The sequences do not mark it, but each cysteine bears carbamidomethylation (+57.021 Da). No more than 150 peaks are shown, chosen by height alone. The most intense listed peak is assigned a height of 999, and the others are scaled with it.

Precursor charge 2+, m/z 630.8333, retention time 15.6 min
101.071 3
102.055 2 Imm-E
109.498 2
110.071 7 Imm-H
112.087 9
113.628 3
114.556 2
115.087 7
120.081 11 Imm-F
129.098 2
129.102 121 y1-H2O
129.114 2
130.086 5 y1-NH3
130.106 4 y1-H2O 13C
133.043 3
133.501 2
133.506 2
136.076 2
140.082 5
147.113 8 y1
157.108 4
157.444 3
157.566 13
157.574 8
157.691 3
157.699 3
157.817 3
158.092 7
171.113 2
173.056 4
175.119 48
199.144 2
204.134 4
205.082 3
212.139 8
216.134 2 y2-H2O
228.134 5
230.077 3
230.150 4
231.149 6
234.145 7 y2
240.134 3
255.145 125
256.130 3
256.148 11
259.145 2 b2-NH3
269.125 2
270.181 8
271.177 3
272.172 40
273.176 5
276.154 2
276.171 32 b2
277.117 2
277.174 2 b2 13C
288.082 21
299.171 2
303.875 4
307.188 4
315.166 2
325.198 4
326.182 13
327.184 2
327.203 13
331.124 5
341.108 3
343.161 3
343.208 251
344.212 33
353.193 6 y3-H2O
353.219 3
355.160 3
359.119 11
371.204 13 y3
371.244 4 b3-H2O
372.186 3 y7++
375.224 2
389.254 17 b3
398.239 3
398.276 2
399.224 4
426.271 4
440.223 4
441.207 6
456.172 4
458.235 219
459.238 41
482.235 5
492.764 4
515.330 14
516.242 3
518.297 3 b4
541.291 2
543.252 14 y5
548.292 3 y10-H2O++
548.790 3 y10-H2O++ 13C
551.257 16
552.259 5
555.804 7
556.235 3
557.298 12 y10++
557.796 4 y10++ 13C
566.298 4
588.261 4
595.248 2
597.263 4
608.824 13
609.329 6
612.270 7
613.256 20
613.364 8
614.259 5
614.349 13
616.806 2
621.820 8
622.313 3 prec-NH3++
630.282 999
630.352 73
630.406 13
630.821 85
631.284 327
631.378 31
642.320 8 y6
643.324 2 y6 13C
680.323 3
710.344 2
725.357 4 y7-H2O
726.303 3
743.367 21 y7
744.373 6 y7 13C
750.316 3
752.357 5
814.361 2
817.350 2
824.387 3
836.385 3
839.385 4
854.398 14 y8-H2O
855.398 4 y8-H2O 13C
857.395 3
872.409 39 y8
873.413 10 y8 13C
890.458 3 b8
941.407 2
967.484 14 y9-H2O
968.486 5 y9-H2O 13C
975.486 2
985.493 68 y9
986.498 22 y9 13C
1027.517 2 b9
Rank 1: FKIETVGDHSK 0.99
Molecular formula: C56H89N15O18 | Theoretical neutral mass: 1259.6510 Da | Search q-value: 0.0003 | Measured neutral mass: 1259.652 Da

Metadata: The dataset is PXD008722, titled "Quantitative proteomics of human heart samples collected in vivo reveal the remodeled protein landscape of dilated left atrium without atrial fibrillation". Source organism: Homo sapiens. The sample: material: right atrium biopsy; clinical group: mitral valve regurgitation; fraction: 9. Enzymatic digestion was performed using trypsin. Instrument = Q Exactive; fragmentation = HCD.